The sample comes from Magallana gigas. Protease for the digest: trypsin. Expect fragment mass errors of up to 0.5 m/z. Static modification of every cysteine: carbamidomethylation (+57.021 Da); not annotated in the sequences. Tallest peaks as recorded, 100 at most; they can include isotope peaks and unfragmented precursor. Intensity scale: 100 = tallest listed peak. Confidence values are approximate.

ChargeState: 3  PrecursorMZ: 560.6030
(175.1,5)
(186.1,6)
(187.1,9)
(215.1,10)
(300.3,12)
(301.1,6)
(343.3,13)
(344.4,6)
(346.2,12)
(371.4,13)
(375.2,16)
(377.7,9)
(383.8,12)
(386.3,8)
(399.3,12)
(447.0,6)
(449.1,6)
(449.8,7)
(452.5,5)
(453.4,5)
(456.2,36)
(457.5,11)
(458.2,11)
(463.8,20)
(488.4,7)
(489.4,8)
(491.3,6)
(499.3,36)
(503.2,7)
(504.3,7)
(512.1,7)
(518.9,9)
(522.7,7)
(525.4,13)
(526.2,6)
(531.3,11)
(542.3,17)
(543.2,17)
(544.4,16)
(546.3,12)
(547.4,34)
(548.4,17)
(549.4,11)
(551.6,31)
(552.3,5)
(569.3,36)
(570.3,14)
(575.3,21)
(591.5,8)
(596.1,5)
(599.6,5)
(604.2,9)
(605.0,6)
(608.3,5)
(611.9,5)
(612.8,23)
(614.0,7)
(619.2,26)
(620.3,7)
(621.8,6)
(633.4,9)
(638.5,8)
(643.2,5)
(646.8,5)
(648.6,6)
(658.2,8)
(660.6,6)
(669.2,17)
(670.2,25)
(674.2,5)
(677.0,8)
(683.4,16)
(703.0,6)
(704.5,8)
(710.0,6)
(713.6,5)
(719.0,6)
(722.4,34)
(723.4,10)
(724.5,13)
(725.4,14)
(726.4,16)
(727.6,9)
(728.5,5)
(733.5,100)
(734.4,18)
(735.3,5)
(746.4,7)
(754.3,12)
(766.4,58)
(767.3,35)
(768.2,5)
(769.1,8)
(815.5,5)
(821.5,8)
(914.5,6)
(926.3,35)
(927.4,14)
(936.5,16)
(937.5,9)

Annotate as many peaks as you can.
504.3 = y4, 619.2 = y5, 766.4 = y6, 383.8 = y6^2, 926.3 = y7, 463.8 = y7^2, 499.3 = y8^2, 612.8 = y10^2, 669.2 = y11^2, 733.5 = y12^2, 215.1 = b2, 343.3 = b3, 456.2 = b4, 569.3 = b5, 683.4 = b6, 754.3 = b7, 377.7 = b7^2, 914.5 = b8, 458.2 = b8^2, 531.3 = b9^2, 187.1 = a2, 570.3 = b5 M+1, 620.3 = y5 M+1, 927.4 = y7 M+1

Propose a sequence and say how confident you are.
DVQLLNACFDDIEK
Confidence: 0.99
Lower-ranked matches: none

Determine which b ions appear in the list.
b2, b3, b4, b5, b6, b7, b8 and b9.